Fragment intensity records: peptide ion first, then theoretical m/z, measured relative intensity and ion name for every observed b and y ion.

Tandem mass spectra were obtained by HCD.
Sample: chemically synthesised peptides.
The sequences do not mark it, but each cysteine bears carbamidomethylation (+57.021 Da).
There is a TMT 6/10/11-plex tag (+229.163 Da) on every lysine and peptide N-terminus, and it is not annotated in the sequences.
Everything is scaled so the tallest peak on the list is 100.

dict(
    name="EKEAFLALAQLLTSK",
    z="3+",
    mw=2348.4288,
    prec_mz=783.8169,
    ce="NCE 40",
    peak_mz=[358.739, 359.213, 376.276, 423.260, 458.779, 463.308, 532.313, 564.355, 588.855, 624.374, 677.440, 680.916, 716.434, 717.450, 780.464, 790.524, 845.513, 916.550, 918.582, 989.619, 1063.619, 1102.703, 1173.740, 1176.703, 1247.740, 1360.824, 1431.861],
    rel_int=[1, 2, 15, 10, 19, 24, 51, 42, 65, 100, 33, 36, 22, 2, 10, 16, 4, 5, 7, 8, 9, 2, 2, 7, 9, 4, 3],
    ion=["b2^2", "b1", "y1", "b3^2", "b4^2", "y2", "b5^2", "y3", "b6^2", "b7^2", "y4", "b8^2", "b9^2", "y11^2", "b10^2", "y5", "b3", "b4", "y6", "y7", "b5", "y8", "y9", "b6", "b7", "b8", "b9"]
)

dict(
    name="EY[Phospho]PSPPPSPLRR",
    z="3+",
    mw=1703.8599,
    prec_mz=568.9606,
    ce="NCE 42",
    peak_mz=[175.119, 271.182, 314.698, 331.220, 359.213, 363.224, 411.751, 460.277, 541.357, 552.320, 602.242, 628.389, 699.295, 725.442, 765.881, 786.327, 822.494, 883.380, 919.547],
    rel_int=[65, 10, 3, 13, 41, 24, 51, 40, 14, 13, 100, 11, 8, 50, 3, 78, 29, 3, 4],
    ion=["y1", "y4^2", "y5^2", "y2", "b1", "y6^2", "y7^2", "y8^2", "y4", "y10^2", "b2", "y5", "b3", "y6", "b11^2", "b4", "y7", "b5", "y8"]
)

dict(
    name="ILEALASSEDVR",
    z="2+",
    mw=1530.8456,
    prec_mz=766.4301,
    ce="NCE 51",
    peak_mz=[175.119, 274.187, 343.254, 389.214, 456.338, 585.381, 656.418, 769.502, 840.539, 947.479],
    rel_int=[82, 100, 46, 3, 22, 45, 29, 7, 2, 1],
    ion=["y1", "y2", "b1", "y3", "b2", "b3", "b4", "b5", "b6", "y9"]
)